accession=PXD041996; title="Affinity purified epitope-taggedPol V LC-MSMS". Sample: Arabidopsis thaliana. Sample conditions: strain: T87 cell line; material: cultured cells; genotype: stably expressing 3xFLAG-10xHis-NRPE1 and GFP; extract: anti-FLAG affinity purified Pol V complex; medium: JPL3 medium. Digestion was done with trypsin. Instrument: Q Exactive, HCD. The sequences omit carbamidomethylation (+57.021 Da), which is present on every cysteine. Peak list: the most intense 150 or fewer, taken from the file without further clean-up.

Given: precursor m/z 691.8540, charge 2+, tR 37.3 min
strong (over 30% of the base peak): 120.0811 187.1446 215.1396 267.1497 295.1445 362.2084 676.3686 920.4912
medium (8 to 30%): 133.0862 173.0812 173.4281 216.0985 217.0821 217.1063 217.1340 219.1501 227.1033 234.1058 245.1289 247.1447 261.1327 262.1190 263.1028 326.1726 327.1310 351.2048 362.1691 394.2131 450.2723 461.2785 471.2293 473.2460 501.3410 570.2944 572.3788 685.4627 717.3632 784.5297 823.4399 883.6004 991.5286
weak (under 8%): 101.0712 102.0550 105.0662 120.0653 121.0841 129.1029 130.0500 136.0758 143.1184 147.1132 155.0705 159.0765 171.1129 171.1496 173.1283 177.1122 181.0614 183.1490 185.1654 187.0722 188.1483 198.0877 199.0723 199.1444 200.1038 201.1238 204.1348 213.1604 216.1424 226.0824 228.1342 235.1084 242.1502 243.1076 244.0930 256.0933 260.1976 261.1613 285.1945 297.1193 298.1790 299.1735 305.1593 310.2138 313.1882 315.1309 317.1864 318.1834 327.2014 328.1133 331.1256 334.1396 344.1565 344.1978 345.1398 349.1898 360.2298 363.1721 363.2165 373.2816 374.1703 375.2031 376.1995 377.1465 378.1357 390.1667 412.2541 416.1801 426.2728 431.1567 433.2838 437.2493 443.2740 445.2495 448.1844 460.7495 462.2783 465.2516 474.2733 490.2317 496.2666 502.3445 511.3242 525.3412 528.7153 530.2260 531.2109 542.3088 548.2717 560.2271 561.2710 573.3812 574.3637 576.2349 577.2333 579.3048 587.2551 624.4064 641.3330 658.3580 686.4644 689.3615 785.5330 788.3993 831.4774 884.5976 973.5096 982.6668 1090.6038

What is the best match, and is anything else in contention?
TLFVINFDAQNT
Posterior probability: 99%

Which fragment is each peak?
y1 at 120.0653 | y2 at 234.1058 | y3 at 362.1691 | b2 at 215.1396 | b3 at 362.2084 | b4 at 461.2785 | b5 at 574.3637 | y1-H2O at 102.0550 | y2-H2O at 216.0985 | y2-NH3 at 217.0821 | y3-H2O at 344.1565 | y3-NH3 at 345.1398 | y4-NH3 at 416.1801 | y5-H2O at 530.2260 | y5-NH3 at 531.2109 | b3-H2O at 344.1978 | b4-H2O at 443.2740 | a2 at 187.1446 | a4 at 433.2838 | DAQ internal at 315.1309 | VIN internal at 327.2014 | FDA internal at 334.1396 | LFV internal at 360.2298 | INF internal at 375.2031 | NFD internal at 377.1465 | NFDA internal at 448.1844 | FVIN internal at 474.2733 | INFD internal at 490.2317 | immonium Q at 101.0712 | immonium F at 120.0811 | immonium F isotope at 121.0841 | a2 isotope at 188.1483 | b2 isotope at 216.1424 | y3 isotope at 363.1721 | b4 isotope at 462.2783